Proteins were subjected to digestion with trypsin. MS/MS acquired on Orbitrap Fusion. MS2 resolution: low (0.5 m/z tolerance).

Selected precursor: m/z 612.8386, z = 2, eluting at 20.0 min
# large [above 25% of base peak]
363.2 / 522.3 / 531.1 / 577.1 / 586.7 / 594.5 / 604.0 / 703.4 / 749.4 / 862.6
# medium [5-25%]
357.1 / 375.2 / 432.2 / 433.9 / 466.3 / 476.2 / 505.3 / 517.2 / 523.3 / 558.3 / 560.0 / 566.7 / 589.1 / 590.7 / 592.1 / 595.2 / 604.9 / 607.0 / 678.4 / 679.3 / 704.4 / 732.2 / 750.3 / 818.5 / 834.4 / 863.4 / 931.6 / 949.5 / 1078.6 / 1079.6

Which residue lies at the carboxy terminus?
Lysine, written K.

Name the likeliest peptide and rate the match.
RLHDGVAISEK (confidence 99%)

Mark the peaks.
363.2 = y3+; 375.2 = b7++; 476.2 = y4+; 505.3 = b4-NH3+; 522.3 = b4+; 523.3 = b4+ M+1; 604.0 = parent-H2O++; 678.4 = b6+; 703.4 = y7+; 704.4 = y7+ M+1; 749.4 = b7+; 750.3 = b7+ M+1; 818.5 = y8+; 862.6 = b8+; 863.4 = b8+ M+1; 931.6 = b9-H2O+; 949.5 = b9+; 1078.6 = b10+; 1079.6 = b10+ M+1

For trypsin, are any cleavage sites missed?
Count: 1. Location: after R1.